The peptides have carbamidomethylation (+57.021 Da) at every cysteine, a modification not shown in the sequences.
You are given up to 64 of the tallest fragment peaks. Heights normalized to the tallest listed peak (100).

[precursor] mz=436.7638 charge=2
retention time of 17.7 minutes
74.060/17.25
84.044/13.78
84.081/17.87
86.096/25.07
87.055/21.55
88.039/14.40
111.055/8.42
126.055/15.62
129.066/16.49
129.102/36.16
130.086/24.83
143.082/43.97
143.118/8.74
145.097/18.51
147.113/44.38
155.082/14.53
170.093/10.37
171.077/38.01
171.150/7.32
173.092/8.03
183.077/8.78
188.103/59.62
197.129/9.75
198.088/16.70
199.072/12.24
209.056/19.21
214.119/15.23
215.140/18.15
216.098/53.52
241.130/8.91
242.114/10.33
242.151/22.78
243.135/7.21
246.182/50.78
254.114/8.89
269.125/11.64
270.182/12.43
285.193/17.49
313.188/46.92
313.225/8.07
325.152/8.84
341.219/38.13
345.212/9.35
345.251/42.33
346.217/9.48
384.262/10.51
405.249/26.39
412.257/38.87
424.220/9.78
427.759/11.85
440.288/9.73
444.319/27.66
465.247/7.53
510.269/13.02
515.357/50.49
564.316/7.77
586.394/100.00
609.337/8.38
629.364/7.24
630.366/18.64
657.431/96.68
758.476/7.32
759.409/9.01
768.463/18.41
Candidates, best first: {"NTAAAVVVK": "99%"}
Modifications: none
Chemical formula: C38H69N11O12
Mass error: +0.4 ppm
Share of listed intensity explained: 67%
Backbone bonds with an ion: 8 of 8
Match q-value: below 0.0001
Source protein: Uncharacterized protein (KIW84_064008, A0A9D4WBJ9)
Organism: Pisum sativum
Precursor neutral mass: 871.513 Da
Matched peaks: 74.060: imm. T, 84.081: imm. K-NH3, 87.055: a1, 129.102: y1-H2O, 130.086: y1-NH3, 143.082: AA internal, 145.097: TA-CO internal, 147.113: y1, 155.082: TA-H2O internal, 173.092: TA internal, 188.103: a2, 198.088: b2-H2O, 199.072: b2-NH3, 214.119: AAA internal, 216.098: b2, 242.151: AAV internal, 246.182: y2, 269.125: b3-H2O, 270.182: AVV internal, 313.188: AAAV internal, 341.219: AAVV internal, 345.251: y3, 427.759: prec-H2O++, 444.319: y4, 510.269: b6-H2O, 515.357: y5, 586.394: y6, 609.337: b7-H2O, 657.431: y7, 758.476: y8

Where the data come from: Taxon: Lathyrus oleraceus. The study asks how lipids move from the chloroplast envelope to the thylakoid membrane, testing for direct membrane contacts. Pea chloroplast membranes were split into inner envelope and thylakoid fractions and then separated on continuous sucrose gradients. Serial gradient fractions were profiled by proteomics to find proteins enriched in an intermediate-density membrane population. Recorded for this sample: material: chloroplast membrane fraction; extract: sucrose gradient membrane fraction, in-gel tryptic digest. Digestion was done with trypsin. MS used: Orbitrap Eclipse.